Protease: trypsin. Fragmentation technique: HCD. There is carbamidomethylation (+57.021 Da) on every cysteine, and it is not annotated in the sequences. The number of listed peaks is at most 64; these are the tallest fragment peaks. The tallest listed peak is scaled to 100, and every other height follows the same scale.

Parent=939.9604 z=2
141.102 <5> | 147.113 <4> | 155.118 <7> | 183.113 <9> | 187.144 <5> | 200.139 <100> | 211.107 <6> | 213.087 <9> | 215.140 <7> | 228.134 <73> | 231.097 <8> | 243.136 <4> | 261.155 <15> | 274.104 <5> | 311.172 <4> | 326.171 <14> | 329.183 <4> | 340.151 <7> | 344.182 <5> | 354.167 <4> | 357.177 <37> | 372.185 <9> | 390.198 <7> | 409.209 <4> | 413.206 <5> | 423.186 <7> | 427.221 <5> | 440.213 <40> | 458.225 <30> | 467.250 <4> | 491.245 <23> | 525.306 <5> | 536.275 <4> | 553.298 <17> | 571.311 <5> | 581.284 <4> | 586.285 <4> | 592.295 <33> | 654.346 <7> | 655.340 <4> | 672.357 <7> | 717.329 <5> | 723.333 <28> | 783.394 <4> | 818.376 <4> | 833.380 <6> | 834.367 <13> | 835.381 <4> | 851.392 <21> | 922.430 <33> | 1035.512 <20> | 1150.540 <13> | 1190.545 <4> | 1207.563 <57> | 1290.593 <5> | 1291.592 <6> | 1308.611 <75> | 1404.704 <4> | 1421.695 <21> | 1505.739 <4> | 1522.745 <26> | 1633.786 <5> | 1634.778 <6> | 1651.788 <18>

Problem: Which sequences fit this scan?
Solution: NIETLTGDLAQMTTENK, very strong

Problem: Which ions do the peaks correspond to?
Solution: 147.113 y1; 187.144 internal TL-CO; 200.139 a2; 211.107 b2-NH3; 213.087 internal ET-H2O; 215.140 internal TL; 228.134 b2; 231.097 internal ET; 243.136 internal IE; 261.155 y2; 274.104 internal TGD; 326.171 internal IET-H2O; 329.183 a3; 340.151 b3-NH3; 344.182 internal IET; 357.177 b3; 372.185 y3-H2O; 390.198 y3; 440.213 b4-H2O; 458.225 b4; 491.245 y4; 553.298 b5-H2O; 571.311 b5; 592.295 y5; 654.346 b6-H2O; 672.357 b6; 723.333 y6; 833.380 y7-H2O; 834.367 y7-NH3; 851.392 y7; 922.430 y8; 1035.512 y9; 1150.540 y10; 1190.545 y11-NH3; 1207.563 y11; 1290.593 y12-H2O; 1291.592 y12-NH3; 1308.611 y12; 1421.695 y13; 1522.745 y14; 1633.786 y15-H2O; 1634.778 y15-H2O M+1; 1651.788 y15

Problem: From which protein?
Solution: Organic solvent ABC transporter substrate-binding protein (B9G79_03770, A0A1Z3N5J6, Bdellovibrio bacteriovorus), residues 177 to 193; it is shared, with other genes numbering 2.

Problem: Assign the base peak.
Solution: The identity of the m/z 200.139 peak is a2: the first 2 residues (NI), charge 1+, minus CO.

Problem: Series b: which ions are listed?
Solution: b2, b3, b4, b5 and b6.